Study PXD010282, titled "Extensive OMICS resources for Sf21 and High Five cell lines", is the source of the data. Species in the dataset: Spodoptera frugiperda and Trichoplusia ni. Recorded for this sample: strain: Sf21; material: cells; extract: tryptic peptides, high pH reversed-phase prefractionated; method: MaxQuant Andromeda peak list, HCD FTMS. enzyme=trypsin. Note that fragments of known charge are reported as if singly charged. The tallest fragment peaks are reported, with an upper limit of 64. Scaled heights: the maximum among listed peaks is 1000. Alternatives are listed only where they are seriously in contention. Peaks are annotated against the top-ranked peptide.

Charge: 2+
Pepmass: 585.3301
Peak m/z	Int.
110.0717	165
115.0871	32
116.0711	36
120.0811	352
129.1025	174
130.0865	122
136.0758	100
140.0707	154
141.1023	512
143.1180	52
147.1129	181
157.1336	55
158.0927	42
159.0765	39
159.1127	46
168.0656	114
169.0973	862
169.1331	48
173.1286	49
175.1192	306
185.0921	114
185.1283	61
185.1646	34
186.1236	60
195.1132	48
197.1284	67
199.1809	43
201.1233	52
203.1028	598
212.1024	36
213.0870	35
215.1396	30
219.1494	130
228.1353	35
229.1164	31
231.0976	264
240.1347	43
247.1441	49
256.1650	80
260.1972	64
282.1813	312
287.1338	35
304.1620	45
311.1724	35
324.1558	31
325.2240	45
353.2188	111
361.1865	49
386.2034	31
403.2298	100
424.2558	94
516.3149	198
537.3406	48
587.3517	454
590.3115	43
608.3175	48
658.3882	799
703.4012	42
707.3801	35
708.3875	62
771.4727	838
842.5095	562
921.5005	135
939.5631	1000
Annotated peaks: int. PA-CO (141.10) | int. AL-CO (157.13) | y1-NH3 (158.09) | int. PA (169.10) | y1 (175.12) | int. AL (185.13) | int. VE-CO (201.12) | a2 (203.10) | b2-H2O (213.09) | int. VE (229.12) | b2 (231.10) | int. ALA (256.17) | int. PAL (282.18) | y2-NH3 (287.13) | y2 (304.16) | int. PALA (353.22) | y3-NH3 (386.20) | y3 (403.23) | int. PALAA (424.26) | y4 (516.31) | int. PALAAL (537.34) | y5 (587.35) | y6 (658.39) | y7 (771.47) | y8 (842.51) | y9 (939.56)
Match: TEPALAALVER, probability 99%
Modifications: none | Error: +0.4 ppm | Intensity explained: 72% | Protein match: Phosphatidylinositol 4-kinase beta (LOC118268102, A0A9R0EC43) | Position in protein: 785-795 | Taxon: Spodoptera frugiperda | Observed mass: 1168.646 Da | Residues the ladder does not order: T1-E2